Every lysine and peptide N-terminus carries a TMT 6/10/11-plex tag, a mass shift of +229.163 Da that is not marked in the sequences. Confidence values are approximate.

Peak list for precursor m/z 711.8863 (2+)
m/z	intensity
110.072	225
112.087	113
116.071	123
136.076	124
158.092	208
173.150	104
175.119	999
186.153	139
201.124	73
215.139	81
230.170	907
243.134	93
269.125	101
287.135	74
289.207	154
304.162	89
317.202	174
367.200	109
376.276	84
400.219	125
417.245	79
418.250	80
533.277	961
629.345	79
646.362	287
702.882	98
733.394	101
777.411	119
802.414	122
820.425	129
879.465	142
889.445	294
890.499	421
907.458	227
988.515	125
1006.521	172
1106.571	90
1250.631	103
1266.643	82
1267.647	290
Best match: STDISSSVLER
Match probability: 99%
Could also be: none found
Modifications: only the fixed ones; Formula: C56[13C]4H104N15[15N]O23; Theoretical neutral mass: 1421.7565 Da; Error: +1.1 ppm; Matched intensity: 81%; Backbone bonds with an ion: 10 of 10
Annotated peaks:
  112.087 imm(R-NH3)
  158.092 y1-NH3
  175.119 y1
  201.124 internal-IS
  215.139 internal-LE-CO
  230.170 cleaved tag
  243.134 internal-LE
  287.135 y2-NH3
  289.207 a1
  304.162 y2
  317.202 b1
  400.219 y3-NH3
  417.245 y3
  418.250 b2
  533.277 b3
  646.362 b4
  702.882 parent-H2O^2+
  733.394 b5
  777.411 y7
  802.414 b6-H2O
  820.425 b6
  879.465 a7
  889.445 b7-H2O
  890.499 y8
  907.458 b7
  988.515 b8-H2O
  1006.521 b8
  1106.571 y10

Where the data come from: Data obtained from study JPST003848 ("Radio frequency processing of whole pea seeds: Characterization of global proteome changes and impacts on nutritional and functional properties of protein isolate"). Sample from Lathyrus oleraceus subsp. oleraceus. Yellow pea seeds were treated with radio frequency processing and the protein isolate was analysed by TMT-labelled global proteomics. Runs are fractions of two TMT plexes; the mixed conditions are labelled within each run. The digest was prepared with trypsin. Fragmentation was carried out by HCD, with Q Exactive as the instrument.